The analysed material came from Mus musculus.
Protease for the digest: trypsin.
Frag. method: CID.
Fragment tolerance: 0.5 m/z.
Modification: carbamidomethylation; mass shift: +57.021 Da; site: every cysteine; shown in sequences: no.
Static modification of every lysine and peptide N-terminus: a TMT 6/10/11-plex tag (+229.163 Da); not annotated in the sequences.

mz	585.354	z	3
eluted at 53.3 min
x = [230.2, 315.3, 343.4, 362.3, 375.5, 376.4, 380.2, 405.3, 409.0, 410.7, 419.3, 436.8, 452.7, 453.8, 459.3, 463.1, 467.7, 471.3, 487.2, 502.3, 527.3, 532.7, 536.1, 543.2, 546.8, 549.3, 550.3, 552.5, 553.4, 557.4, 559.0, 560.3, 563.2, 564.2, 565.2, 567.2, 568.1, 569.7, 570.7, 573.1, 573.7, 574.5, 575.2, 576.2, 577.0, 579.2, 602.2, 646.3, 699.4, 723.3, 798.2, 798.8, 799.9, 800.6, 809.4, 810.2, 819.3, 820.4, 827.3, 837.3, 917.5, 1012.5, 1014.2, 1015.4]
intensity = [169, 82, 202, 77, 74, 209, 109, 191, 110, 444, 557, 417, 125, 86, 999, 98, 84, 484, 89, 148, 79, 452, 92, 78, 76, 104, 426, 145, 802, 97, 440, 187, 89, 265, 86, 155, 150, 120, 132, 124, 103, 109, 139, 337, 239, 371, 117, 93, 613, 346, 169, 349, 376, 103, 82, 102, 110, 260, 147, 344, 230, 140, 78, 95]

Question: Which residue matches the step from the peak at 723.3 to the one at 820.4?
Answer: The separation is 97.1, consistent with proline (P) at residue mass 97.1.

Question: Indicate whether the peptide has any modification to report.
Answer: No, there is none to report.

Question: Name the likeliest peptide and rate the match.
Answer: KYSPPPYSK
Est. probability: 99%

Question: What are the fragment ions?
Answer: y4 2+ 362.3; b2 2+ 375.5; y5 2+ 410.7; b3 2+ 419.3; y6 2+ 459.3; y2 463.1; b4 2+ 467.7; b7 2+ 646.3; y4 723.3; y5 820.4; b3 837.3; y6 917.5

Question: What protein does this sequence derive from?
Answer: Isoform 4 of Neuronal tyrosine-phosphorylated phosphoinositide-3-kinase adapter 2 (Nyap2, Q8BM65-4), residues 730 to 738 (not unique: other genes encoding it, 1).

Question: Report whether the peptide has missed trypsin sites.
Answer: No cut occurred after K1, so the count is 1.